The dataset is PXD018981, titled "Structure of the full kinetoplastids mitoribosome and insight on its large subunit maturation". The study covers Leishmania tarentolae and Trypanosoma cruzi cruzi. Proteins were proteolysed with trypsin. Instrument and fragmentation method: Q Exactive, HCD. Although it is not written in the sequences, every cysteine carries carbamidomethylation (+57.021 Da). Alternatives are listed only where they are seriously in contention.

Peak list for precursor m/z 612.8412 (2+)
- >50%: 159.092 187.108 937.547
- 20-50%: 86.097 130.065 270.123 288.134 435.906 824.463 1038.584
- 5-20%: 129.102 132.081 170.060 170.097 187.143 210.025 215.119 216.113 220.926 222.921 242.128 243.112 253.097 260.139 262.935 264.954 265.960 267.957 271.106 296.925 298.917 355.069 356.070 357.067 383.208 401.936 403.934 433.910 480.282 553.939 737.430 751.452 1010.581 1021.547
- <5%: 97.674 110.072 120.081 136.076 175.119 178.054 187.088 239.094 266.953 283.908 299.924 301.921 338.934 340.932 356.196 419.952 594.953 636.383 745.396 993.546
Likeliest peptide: WTISTRPPVPA
Probability: 0.99
Mods: none
Molecular formula: C57H89N15O15
Calculated mass: 1223.6663 Da
Mass error: +1.3 ppm
Matched intensity: 46%
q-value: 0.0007
Protein: DUF4139 domain-containing protein (LtaPh_3010400, A0A640KT96)
Taxon: Leishmania tarentolae
Order taken from the database: W1-T2, P7-V9, P10-A11
Peaks accounted for:
ion	m/z
L/I immonium	86.097
W immonium	159.092
y2+	187.108
a2+	260.139
b2-H2O+	270.123
b2+	288.134
b3-H2O+	383.208
y5+	480.282
y6+	636.383
y7+	737.430
b6+	745.396
y8+	824.463
y9+	937.547
b9-NH3+	1021.547